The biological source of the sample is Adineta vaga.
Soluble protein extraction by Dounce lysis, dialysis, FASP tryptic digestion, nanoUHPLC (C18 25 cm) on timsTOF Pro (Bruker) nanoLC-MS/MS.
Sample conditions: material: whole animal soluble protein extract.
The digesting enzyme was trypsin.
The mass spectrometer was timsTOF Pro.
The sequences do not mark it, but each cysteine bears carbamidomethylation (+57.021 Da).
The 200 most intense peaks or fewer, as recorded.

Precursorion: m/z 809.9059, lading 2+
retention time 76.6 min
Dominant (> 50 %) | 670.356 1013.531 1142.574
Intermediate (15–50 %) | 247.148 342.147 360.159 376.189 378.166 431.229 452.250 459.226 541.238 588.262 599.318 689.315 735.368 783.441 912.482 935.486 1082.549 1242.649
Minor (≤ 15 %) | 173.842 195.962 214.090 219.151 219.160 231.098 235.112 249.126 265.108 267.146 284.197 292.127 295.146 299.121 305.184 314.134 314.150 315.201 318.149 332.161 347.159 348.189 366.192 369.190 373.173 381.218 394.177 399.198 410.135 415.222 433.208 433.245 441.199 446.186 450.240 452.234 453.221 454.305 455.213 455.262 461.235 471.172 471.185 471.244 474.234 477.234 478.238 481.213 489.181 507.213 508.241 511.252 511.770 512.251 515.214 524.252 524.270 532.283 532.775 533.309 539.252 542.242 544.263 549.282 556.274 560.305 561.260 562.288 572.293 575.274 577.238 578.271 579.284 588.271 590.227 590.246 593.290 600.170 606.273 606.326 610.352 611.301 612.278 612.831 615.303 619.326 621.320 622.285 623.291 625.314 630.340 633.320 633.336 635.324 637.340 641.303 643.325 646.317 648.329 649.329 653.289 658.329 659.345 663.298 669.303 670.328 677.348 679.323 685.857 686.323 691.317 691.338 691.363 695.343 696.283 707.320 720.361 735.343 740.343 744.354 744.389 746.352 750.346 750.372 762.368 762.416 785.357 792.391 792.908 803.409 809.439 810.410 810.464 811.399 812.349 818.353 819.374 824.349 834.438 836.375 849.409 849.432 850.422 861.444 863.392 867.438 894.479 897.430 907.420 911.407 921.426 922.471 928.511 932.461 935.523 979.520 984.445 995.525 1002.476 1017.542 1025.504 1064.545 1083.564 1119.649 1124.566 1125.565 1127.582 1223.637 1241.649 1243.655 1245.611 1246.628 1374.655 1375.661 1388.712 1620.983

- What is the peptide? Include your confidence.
  ETFVETELAFAYAK
Confidence: secure

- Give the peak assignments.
  231.098 [b2], 249.126 [int TF], 348.189 [int TFV], 360.159 [b3-H2O], 376.189 [int FVE], 378.166 [b3], 381.218 [y3], 415.222 [int TELA], 452.250 [y4], 459.226 [b4-H2O], 477.234 [b4], 478.238 [b4 isotope], 588.271 [b5-H2O], 599.318 [y5], 606.273 [b5], 621.320 [y11 2+], 670.356 [y6], 685.857 [y12-H2O 2+], 689.315 [b6-H2O], 707.320 [b6], 783.441 [y7], 818.353 [b7-H2O], 836.375 [b7], 894.479 [y8-H2O], 912.482 [y8], 995.525 [y9-H2O], 1002.476 [b9-H2O], 1013.531 [y9], 1124.566 [y10-H2O], 1125.565 [y10-H2O isotope], 1142.574 [y10], 1223.637 [y11-H2O], 1241.649 [y11], 1242.649 [y11 isotope], 1243.655 [y11 2nd isotope], 1388.712 [y12]